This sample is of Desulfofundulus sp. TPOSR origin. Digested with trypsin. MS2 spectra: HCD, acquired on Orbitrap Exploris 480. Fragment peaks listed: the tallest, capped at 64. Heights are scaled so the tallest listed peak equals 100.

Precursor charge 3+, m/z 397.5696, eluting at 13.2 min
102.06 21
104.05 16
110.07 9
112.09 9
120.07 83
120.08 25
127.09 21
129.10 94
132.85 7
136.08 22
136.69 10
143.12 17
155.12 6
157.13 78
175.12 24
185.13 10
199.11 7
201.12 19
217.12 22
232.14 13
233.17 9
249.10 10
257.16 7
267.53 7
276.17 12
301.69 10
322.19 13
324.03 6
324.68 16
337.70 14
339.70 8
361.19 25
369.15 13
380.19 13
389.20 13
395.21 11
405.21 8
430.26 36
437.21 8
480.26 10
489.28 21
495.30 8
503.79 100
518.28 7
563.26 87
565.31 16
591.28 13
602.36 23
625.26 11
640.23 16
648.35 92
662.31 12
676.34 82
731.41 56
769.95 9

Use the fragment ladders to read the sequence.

The precursor m/z of 397.5696 at charge 3+ translates to a neutral mass of 1189.687 Da.

Here is the y series, read from the C-terminus and starting from water plus a proton (19.018):
y1 175.12: +156.10 = R
y2 232.14: +57.02 = G
y3 361.19: +129.05 = E
y4 489.28: +128.09 = K
y5 602.36: +113.08 = L/I
y6 731.41: +129.05 = E
Subtract the last y ion from the whole peptide (MH+): 459.28 = a stretch that the mass alone does not identify

Result: [459.28]ELKEGR, incomplete where a mass is shown. L = Leu or Ile.

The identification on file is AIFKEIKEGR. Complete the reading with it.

459.28 = AIFK (calculated 459.285)
Whole peptide: calculated 1189.682 Da, measured 1189.687.

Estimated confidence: 99%
Matched peaks:
  175.12 y1+
  232.14 y2+
  361.19 y3+
  489.28 y4+
  602.36 y5+
  301.69 y5++
  731.41 y6+
  430.26 y7++
  503.79 y8++
  185.13 b2+
  157.13 a2+
  405.21 int. FKE
  102.06 immonium E
  112.09 immonium R-NH3
  120.08 immonium F